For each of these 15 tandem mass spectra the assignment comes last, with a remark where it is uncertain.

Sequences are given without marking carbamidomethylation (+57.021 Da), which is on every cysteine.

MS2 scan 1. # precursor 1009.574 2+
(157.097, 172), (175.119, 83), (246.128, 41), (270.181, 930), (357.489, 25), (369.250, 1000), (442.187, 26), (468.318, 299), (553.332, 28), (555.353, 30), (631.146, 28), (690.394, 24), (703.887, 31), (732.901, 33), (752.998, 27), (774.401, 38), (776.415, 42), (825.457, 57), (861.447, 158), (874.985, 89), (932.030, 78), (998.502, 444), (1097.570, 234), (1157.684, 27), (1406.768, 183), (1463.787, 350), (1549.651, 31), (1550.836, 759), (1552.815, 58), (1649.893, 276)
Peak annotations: 175.12 [y1], 774.40 [y8], 861.45 [y9], 998.50 [y10], 1097.57 [y11], 1406.77 [y14], 703.89 [y14(2+)], 1463.79 [y15], 1550.84 [y16], 1649.89 [y17], 825.46 [y17(2+)], 874.99 [y18(2+)], 157.10 [b1], 270.18 [b2], 369.25 [b3], 468.32 [b4], 555.35 [b5], 1157.68 [b11]
Rank 1: (carb)-IIVVSGPVLVHSGASEALAR
Match probability: 85%
Calculated monoisotopic mass: 2017.1320 Da

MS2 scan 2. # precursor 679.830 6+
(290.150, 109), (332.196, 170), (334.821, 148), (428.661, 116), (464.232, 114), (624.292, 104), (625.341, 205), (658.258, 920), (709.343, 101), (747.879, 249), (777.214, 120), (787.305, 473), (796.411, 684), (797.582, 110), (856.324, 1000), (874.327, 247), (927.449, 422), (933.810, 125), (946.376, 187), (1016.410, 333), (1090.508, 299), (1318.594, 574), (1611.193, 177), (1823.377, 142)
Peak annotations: 625.34 [y5], 796.41 [y7], 927.45 [y8], 464.23 [y8(2+)], 1090.51 [y9], 1318.59 [y12], 709.34 [y13(2+)], 658.26 [b6], 787.31 [b7], 874.33 [b8], 1016.41 [b10], 856.32 [b8-18], 428.66 [b8-18(2+)], 290.15 [int. AAF], 332.20 [int. AFL]
Rank 1: HNFSGDESAAFLANMDTLKIHLMLVGGNYMGNHELAR
Match probability: 90%
Calculated monoisotopic mass: 4072.9346 Da

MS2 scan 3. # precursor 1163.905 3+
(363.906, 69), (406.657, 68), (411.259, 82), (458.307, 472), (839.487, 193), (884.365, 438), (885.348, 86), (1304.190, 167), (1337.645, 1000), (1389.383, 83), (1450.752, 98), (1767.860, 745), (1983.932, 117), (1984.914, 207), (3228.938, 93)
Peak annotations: 458.31 [y4], 1337.65 [y12], 1767.86 [y16], 1983.93 [y18], 884.37 [b7], 411.26 [int. PIVT]
Rank 1: FCDSFNIPIVTLVDTPGYLPGTDQEHN(deam)GIIR
Match probability: 55%

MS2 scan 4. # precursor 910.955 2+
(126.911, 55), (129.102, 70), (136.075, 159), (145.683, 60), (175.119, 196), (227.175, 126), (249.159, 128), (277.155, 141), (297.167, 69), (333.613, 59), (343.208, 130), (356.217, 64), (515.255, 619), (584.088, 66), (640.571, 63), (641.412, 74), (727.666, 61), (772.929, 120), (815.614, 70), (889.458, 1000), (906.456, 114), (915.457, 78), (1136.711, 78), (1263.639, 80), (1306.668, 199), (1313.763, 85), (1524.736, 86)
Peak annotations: 175.12 [y1], 515.26 [y4], 915.46 [y8], 1524.74 [y13], 297.17 [b2], 906.46 [b7], 1306.67 [b11]
Rank 1: (carb)-PRPIHFDLTADNPER
Match probability: 35%

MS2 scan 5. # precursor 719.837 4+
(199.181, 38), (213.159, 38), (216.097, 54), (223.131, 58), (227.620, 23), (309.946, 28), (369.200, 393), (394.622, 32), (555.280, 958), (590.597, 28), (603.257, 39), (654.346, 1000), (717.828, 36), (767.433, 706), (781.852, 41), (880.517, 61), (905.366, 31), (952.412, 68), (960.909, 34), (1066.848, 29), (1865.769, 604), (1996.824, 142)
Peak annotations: 369.20 [y3], 555.28 [y4], 654.35 [y5], 767.43 [y6], 880.52 [y7], 216.10 [b2], 781.85 [b13(2+)], 1865.77 [b16], 1996.82 [b17], 213.16 [int. IV]
Rank 1: SQDEEHIGHVMK(ac)EMDGMIIVWGHR
Match probability: 35%

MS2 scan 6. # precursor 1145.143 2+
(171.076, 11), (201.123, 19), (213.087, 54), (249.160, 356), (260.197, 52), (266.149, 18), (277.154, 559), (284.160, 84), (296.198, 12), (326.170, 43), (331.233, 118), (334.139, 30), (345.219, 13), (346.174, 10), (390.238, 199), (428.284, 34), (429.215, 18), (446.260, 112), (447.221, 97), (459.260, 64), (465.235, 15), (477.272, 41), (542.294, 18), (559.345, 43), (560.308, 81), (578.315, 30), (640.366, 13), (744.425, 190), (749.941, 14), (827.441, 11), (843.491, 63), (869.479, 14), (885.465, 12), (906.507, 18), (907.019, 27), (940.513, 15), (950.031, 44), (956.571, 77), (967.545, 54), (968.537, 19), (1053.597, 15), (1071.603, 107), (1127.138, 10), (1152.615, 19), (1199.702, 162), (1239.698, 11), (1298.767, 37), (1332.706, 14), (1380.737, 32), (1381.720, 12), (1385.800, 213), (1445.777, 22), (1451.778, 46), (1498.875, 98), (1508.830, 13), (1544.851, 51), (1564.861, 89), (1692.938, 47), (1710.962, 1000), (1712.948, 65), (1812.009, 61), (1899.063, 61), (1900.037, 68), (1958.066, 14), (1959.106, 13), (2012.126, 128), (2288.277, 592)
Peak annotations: 260.20 [y2], 331.23 [y3], 446.26 [y4], 559.35 [y5], 744.43 [y7], 843.49 [y8], 956.57 [y9], 1071.60 [y10], 1199.70 [y11], 1298.77 [y12], 1385.80 [y13], 1498.88 [y14], 749.94 [y14(2+)], 1710.96 [y16], 1812.01 [y17], 906.51 [y17(2+)], 950.03 [y18(2+)], 2012.13 [y19], 277.15 [b2], 390.24 [b3], 477.27 [b4], 578.32 [b5], 1332.71 [b12], 1445.78 [b13], 1544.85 [b14], 1958.07 [b18], 1053.60 [y10-18], 1692.94 [y16-18], 459.26 [b4-18], 560.31 [b5-18], 885.47 [b8-18], 249.16 [a2], 2288.28 [p], 201.12 [int. LS], 213.09 [int. PD], 326.17 [int. PDI], 428.28 [int. ISVK], 640.37 [int. PDISVK]
Rank 1: YILSTPDISVKDLVGQIDAIK as its M+1 isotope
Match probability: 99%
Calculated monoisotopic mass: 2287.2675 Da

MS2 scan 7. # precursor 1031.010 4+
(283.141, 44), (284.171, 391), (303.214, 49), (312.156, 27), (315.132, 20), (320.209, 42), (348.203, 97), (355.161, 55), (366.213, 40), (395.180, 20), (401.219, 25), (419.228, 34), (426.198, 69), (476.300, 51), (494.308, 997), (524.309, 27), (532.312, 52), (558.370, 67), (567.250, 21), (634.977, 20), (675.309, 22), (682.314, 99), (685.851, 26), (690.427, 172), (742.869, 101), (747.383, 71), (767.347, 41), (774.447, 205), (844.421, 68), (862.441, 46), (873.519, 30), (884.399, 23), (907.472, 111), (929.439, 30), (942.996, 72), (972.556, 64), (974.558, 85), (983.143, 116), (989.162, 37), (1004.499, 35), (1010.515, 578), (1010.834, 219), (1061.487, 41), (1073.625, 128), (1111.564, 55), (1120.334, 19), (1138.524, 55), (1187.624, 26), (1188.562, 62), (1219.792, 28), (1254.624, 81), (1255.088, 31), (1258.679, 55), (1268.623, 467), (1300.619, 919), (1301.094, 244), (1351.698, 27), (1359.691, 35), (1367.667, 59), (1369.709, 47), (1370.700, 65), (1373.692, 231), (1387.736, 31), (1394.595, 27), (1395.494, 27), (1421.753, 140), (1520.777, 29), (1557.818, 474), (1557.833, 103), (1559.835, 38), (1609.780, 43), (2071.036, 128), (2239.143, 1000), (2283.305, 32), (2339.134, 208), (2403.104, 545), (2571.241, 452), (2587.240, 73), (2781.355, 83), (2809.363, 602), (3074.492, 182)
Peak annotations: 303.21 [y2], 558.37 [y5], 774.45 [y7], 873.52 [y8], 974.56 [y9], 1073.63 [y10], 1557.82 [y15], 907.47 [y18(2+)], 943.00 [y19(2+)], 2071.04 [y21], 2239.14 [y23], 2587.24 [y26], 1367.67 [y27(2+)], 1268.62 [y37(3+)], 419.23 [b4], 532.31 [b5], 862.44 [b8], 1387.74 [b13], 1111.56 [y23-17(2+)], 401.22 [b4-18], 844.42 [b8-18], 1369.71 [b13-18], 1370.70 [b13-17], 312.16 [int. PVD], 315.13 [int. GEAG], 355.16 [int. PAGE], 426.20 [int. PAGEA]
Rank 1: IFGTIN(deam)NTPVDLTFSCTPAGEAGAQPDNSAVTVSEGVVRK
Match probability: 45%
Also possible: IFGTINN(deam)TPVDLTFSCTPAGEAGAQPDNSAVTVSEGVVRK (40%)
Too few site-determining ions to place the modification firmly.

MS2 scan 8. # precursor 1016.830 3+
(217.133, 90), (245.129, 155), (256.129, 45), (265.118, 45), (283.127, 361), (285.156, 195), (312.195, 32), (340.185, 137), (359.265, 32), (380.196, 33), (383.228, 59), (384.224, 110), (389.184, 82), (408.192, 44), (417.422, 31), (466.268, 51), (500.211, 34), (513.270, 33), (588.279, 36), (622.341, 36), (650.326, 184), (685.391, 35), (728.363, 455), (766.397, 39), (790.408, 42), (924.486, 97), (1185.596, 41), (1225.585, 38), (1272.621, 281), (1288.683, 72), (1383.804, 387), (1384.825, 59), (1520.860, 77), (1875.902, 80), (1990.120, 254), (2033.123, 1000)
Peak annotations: 283.13 [y2], 766.40 [y7], 389.18 [b3], 728.36 [b6], 924.49 [b8], 1185.60 [b10], 1272.62 [b11], 1875.90 [b17], 265.12 [y2-18], 256.13 [int. SAP], 340.19 [int. PLE], 383.23 [int. PTIA], 408.19 [int. PFY]
Rank 1: KEMPLEPVFNSPGQYSAPFYPTIATTY
Match probability: 90%
Calculated monoisotopic mass: 3047.4627 Da

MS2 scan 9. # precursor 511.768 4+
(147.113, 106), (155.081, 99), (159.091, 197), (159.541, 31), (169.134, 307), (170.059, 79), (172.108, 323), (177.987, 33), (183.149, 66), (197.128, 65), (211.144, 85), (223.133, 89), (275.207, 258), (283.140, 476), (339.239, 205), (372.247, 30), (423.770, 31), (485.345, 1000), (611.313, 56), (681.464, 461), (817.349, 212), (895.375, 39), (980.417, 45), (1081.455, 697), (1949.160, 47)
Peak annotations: 147.11 [y1], 275.21 [y2], 485.35 [y4], 681.46 [y6], 817.35 [b6], 980.42 [b7], 1081.46 [b8], 155.08 [int. PG], 169.13 [int. PV-28], 183.15 [int. PL-28], 197.13 [int. PV], 211.14 [int. PL], 283.14 [int. PGQ], 339.24 [int. PLK], 159.09 [imm. W]
Rank 1: WMRPMDYTPGQPVPLKK
Match probability: 90%
Calculated monoisotopic mass: 2043.0434 Da

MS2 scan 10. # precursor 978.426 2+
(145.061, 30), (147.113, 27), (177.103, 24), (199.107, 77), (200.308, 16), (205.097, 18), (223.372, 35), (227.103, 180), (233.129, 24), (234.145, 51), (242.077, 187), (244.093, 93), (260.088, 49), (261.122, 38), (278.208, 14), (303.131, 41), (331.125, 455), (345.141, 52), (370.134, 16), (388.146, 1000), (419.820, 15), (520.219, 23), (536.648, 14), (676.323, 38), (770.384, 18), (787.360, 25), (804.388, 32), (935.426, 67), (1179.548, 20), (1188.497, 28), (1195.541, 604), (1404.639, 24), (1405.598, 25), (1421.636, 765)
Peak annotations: 147.11 [y1], 234.15 [y2], 676.32 [y6], 804.39 [y7], 935.43 [y8], 1195.54 [y10], 1421.64 [y12], 145.06 [b1], 260.09 [b2], 331.13 [b3], 388.15 [b4], 787.36 [y7-17], 242.08 [b2-18], 370.13 [b4-18], 303.13 [a3], 177.10 [int. GF-28], 199.11 [int. PE-28], 205.10 [int. GF], 227.10 [int. PE], 233.13 [int. PY-28], 244.09 [int. DAG], 261.12 [int. PY], 520.22 [int. PYMQ]
Rank 1: (carb)-TDAGFPEPYMQNNDVSK
Match probability: 90%
Calculated monoisotopic mass: 1954.8367 Da

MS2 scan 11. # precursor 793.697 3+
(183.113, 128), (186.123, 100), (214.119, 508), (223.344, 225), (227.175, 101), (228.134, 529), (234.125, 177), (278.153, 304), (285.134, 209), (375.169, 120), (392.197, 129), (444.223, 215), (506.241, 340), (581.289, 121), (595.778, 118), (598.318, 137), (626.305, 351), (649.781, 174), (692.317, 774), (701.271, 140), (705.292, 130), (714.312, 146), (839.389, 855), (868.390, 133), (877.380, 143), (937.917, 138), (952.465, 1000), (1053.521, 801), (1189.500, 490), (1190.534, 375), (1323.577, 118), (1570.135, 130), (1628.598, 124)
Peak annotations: 278.15 [y2], 392.20 [y3], 506.24 [y4], 692.32 [y5], 839.39 [y6], 952.47 [y7], 1053.52 [y8], 877.38 [y15(2+)], 228.13 [b3], 626.31 [b6], 1189.50 [b12], 714.31 [b14(2+)], 375.17 [y3-17], 868.39 [y15-18(2+)], 705.29 [b14-18(2+)], 186.12 [int. VN-28], 214.12 [int. VN], 285.13 [int. FH]
Rank 1: GAVNFHGGGYNN(deam)HTLFWNNMK
Match probability: 65%
Also possible: GAVNFHGGGYN(deam)NHTLFWNNMK (30%)
Too few site-determining ions to place the modification firmly.

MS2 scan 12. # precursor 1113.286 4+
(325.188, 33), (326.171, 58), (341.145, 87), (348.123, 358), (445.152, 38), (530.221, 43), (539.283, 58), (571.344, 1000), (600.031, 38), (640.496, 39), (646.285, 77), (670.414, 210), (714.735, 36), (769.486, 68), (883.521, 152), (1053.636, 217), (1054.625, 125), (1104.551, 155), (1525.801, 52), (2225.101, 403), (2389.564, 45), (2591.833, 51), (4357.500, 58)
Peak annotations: 571.34 [y5], 670.41 [y6], 769.49 [y7], 883.52 [y8], 1053.64 [y10], 1525.80 [y14], 348.12 [b3], 646.29 [b6], 326.17 [int. PVE], 539.28 [int. PVNEV]
Rank 1: SMEINAPVNEVFTYFARPEHMADQFPEN(deam)MGLNVVPVEVK
Match probability: 45%
Also possible: SMEINAPVNEVFTYFARPEHMADQFPENMGLNVVPVEVK as its M+1 isotope (5%)
A deamidated peptide is hard to tell from a heavier isotope of the unmodified one.

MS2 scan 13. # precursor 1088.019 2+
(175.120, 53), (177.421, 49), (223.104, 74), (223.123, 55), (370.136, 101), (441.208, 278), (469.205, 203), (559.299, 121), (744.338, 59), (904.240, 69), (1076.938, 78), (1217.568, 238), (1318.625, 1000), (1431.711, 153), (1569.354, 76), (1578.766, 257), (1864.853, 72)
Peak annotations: 175.12 [y1], 559.30 [y4], 1217.57 [y10], 1318.63 [y11], 1431.71 [y12], 1578.77 [y13], 370.14 [b5], 469.21 [b6], 744.34 [b8], 441.21 [a6]
Rank 1: N(-nh3)ASGGVQFITMPNQTSPWTR
Match probability: 35%

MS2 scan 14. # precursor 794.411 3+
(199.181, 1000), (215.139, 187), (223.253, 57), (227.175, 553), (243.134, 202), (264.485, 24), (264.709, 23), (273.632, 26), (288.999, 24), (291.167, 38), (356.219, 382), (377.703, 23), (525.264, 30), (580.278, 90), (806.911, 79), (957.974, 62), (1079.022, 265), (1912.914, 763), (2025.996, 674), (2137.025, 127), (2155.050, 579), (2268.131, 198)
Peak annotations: 291.17 [y3], 580.28 [y6], 806.91 [y15(2+)], 1912.91 [y18], 2026.00 [y19], 2155.05 [y20], 2268.13 [y21], 227.18 [b2], 356.22 [b3], 2137.03 [y20-18], 199.18 [a2], 215.14 [int. LE-28], 243.13 [int. LE]
Rank 1: ILEIGQN(deam)GIRTEFSNKGTMSGK
Match probability: 80%
Also possible: ILEIGQ(deam)NGIRTEFSNKGTMSGK (5%)
Too few site-determining ions to place the modification firmly.

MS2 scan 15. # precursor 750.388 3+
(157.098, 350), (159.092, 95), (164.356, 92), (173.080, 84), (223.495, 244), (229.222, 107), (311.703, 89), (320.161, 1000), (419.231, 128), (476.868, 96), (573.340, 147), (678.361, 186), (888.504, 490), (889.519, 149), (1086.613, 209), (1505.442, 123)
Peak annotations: 678.36 [y6], 888.50 [y8], 1086.61 [y10], 157.10 [b1], 320.16 [b2], 419.23 [b3], 159.09 [imm. W]
Rank 1: (carb)-IYVWNGVSNSPTPLSEITTK
Match probability: 40%

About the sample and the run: Sample organism: Nitrososphaera viennensis EN76. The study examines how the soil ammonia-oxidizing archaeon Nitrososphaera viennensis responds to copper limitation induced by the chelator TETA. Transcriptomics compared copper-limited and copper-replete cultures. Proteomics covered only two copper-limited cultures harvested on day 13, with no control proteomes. Digested with trypsin. The spectra were recorded on Q Exactive Plus. Fragment peaks have been charge-reduced to 1+ wherever their charge could be determined.